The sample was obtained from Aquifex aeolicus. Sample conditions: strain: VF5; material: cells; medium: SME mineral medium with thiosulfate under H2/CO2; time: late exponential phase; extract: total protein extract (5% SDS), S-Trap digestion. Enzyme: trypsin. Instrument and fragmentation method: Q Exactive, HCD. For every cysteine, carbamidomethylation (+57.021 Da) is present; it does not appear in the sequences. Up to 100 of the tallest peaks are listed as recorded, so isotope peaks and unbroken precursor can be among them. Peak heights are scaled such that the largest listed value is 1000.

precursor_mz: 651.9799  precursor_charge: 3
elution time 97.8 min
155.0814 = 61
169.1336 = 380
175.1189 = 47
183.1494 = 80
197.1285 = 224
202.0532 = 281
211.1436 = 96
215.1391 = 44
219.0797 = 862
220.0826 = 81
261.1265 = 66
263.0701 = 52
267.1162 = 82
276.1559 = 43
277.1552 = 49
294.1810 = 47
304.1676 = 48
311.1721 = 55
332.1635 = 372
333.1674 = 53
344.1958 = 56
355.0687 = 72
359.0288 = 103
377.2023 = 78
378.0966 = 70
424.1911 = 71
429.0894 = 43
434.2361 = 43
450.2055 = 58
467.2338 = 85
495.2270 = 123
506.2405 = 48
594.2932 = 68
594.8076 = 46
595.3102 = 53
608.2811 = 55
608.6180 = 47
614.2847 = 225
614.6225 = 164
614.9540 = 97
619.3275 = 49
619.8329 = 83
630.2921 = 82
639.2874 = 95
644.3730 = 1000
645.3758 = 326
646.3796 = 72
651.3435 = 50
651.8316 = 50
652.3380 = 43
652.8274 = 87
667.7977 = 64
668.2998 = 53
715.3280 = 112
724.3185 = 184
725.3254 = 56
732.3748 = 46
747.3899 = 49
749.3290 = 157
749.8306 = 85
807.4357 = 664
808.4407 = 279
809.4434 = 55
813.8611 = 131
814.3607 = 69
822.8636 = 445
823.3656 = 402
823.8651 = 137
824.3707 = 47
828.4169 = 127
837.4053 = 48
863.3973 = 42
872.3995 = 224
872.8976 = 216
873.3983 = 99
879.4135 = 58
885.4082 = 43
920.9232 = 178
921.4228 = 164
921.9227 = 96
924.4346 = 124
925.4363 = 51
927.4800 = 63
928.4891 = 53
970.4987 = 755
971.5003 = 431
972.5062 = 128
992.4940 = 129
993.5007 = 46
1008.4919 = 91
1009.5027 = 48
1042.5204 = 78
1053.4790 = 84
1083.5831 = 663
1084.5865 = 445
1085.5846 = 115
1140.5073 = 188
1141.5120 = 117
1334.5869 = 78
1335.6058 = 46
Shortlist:
1) IPVFYGHSESISMETEK - 99%
Modified residues: none
Monoisotopic mass: 1952.9190 Da
Precursor error: -0.6 ppm
Matched intensity: 31%
Bonds covered: 14 of 16
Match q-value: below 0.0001
Source protein: Aspartate-semialdehyde dehydrogenase (asd, O67716)
Location: 239-255
Organism: Aquifex aeolicus
Precursor neutral mass: 1952.918 Da
Residues whose order the peaks leave open: S12-M13, E16-K17
Annotation: 183.1494 -> a2, 211.1436 -> b2, 276.1559 -> y2, 344.1958 -> internal PVF, 377.2023 -> y3, 506.2405 -> y4, 614.2847 -> y16+++, 614.6225 -> y16+++ M+1, 614.9540 -> y16+++ M+2, 639.2874 -> y11++, 667.7977 -> y12++, 668.2998 -> y12++ M+1, 724.3185 -> y6, 725.3254 -> y6 M+1, 749.3290 -> y13++, 749.8306 -> y13++ M+1, 813.8611 -> y14-H2O++, 814.3607 -> y14-H2O++ M+1, 822.8636 -> y14++, 823.3656 -> y14++ M+1, 823.8651 -> y14++ M+2, 824.3707 -> y14++ M+3, 837.4053 -> y7, 863.3973 -> y15-H2O++, 872.3995 -> y15++, 872.8976 -> y15++ M+1, 873.3983 -> y15++ M+2, 920.9232 -> y16++, 921.4228 -> y16++ M+1, 921.9227 -> y16++ M+2, 924.4346 -> y8, 925.4363 -> y8 M+1, 1053.4790 -> y9, 1140.5073 -> y10, 1141.5120 -> y10 M+1, 1334.5869 -> y12
Likely also present: AM(ox)IYYPLTTGR (2+, m/z 651.33): 175.1189 -> y1, 219.0797 -> b2, 332.1635 -> b3, 434.2361 -> y4, 495.2270 -> b4, 644.3730 -> y6, 807.4357 -> y7, 970.4987 -> y8, 1083.5831 -> y9